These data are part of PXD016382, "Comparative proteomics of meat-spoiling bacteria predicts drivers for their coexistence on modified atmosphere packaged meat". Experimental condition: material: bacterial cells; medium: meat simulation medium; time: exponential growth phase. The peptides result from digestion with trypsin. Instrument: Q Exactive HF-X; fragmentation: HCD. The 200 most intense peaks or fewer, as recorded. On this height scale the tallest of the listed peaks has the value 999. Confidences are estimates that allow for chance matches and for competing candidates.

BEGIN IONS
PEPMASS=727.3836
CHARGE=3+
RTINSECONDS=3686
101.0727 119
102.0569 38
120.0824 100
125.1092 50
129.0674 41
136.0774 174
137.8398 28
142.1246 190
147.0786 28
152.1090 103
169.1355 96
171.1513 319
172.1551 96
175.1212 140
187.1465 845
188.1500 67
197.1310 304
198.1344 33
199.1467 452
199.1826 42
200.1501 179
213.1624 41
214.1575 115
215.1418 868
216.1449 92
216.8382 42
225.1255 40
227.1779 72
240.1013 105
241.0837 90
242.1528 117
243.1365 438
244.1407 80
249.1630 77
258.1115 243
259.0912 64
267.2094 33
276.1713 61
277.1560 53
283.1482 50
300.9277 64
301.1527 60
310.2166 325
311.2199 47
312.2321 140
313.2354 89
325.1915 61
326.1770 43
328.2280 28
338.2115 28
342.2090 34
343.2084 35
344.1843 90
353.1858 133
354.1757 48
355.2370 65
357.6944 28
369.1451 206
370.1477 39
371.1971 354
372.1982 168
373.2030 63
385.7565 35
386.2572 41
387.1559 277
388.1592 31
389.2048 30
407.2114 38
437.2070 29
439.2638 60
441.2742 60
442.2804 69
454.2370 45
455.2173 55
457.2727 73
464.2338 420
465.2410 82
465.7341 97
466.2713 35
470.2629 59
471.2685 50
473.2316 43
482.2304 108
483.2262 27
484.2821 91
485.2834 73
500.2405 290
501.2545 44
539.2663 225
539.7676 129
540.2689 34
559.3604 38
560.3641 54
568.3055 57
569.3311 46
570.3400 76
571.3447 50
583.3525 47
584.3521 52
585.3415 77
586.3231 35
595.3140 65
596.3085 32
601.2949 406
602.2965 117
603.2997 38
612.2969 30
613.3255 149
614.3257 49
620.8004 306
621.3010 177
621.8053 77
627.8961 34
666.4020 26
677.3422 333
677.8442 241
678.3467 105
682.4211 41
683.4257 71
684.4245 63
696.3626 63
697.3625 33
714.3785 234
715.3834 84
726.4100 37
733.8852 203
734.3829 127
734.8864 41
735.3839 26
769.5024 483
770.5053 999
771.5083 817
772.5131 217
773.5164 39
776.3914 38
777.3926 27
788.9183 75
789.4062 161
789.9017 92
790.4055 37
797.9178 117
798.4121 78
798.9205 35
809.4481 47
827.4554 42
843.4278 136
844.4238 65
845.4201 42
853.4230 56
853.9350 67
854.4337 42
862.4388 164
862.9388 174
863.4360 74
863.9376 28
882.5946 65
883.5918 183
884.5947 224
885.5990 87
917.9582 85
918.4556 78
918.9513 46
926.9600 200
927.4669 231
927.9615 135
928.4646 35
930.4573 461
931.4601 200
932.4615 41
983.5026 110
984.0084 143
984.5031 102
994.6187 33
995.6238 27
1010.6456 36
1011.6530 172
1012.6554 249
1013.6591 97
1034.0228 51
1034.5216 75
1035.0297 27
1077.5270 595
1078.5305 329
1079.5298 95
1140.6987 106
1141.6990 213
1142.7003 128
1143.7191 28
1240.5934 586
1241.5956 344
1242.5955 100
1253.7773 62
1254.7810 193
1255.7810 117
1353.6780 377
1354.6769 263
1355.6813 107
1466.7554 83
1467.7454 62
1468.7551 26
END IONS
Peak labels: 175.12 y1 +R, 276.17 y2 +T, 407.21 y3 +M, 464.23 y4 +G, 601.29 y5 +H, 301.15 y5 2+, 357.69 y6 2+ +L, 843.43 y7 +E, 930.46 y8 +S, 465.73 y8 2+, 1077.53 y9 +F, 539.27 y9 2+, 1240.59 y10 +Y, 620.80 y10 2+, 1353.68 y11 +L, 677.34 y11 2+, 733.89 y12 2+ +I, 797.92 y13 2+ +Q, 862.44 y14 2+ +E, 926.96 y15 2+ +E, 983.50 y16 2+ +I, 1034.02 y17 2+ +T, 215.14 b2 +LT, 328.23 b3 +I, 457.27 b4 +E, 714.38 b6 +EQ, 827.46 b7 +I, 1466.76 b12, 389.20 y3-H2O, 789.41 y13-NH3 2+, 917.96 y15-H2O 2+, 197.13 b2-H2O, 310.22 b3-H2O, 439.26 b4-H2O, 568.31 b5-H2O, 696.36 b6-H2O, 809.45 b7-H2O, 187.15 a2, 199.18 internal IL-CO, 214.16 internal QI-CO, 225.13 internal IE-H2O, 227.18 internal IL, 240.10 internal EQ-H2O, 242.15 internal QI, 243.14 internal IE, 249.16 internal LY-CO, 258.11 internal EQ, 277.16 internal LY, 326.18 internal TIE-H2O, 344.18 internal TIE, 353.19 internal EQI-H2O, 355.24 internal QIL, 369.15 internal EEQ-H2O, 371.20 internal EQI, 387.16 internal EEQ, 473.23 internal TIEE, 484.28 internal EQIL, 500.24 internal IEEQ, 101.07 imm(Q), 102.06 imm(E), 120.08 imm(F), 136.08 imm(Y), 188.15 a2 M+1, 198.13 b2-H2O M+1, 216.14 b2 M+1, 244.14 internal IE M+1, 311.22 b3-H2O M+1, 370.15 internal EEQ-H2O M+1, 372.20 internal EQI M+1, 373.20 internal EQI M+2, 388.16 internal EEQ M+1, 465.24 y4 M+1, 539.77 y9 2+ M+1, 540.27 y9 2+ M+2, 602.30 y5 M+1, 603.30 y5 M+2, 621.30 y10 2+ M+1, 621.81 y10 2+ M+2, 677.84 y11 2+ M+1, 678.35 y11 2+ M+2, 697.36 b6-H2O M+1, 715.38 b6 M+1, 734.38 y12 2+ M+1, 734.89 y12 2+ M+2, 735.38 y12 2+ M+3, 789.90 y13-NH3 2+ M+1, 790.41 y13-NH3 2+ M+2, 844.42 y7 M+1, 845.42 y7 M+2, 862.94 y14 2+ M+1, 863.44 y14 2+ M+2, 863.94 y14 2+ M+3, 918.46 y15-H2O 2+ M+1, 918.95 y15-H2O 2+ M+2, 927.47 y15 2+ M+1, 927.96 y15 2+ M+2, 928.46 y15 2+ M+3, 931.46 y8 M+1, 932.46 y8 M+2, 984.01 y16 2+ M+1, 984.50 y16 2+ M+2, 1034.52 y17 2+ M+1, 1035.03 y17 2+ M+2, 1078.53 y9 M+1, 1079.53 y9 M+2, 1241.60 y10 M+1, 1242.60 y10 M+2, 1354.68 y11 M+1, 1355.68 y11 M+2
First choice: LTIEEQILYFSELHGMTR (confident, 99%)
Intensity explained: 64%
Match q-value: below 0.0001
Order not fixed by the main ion series: none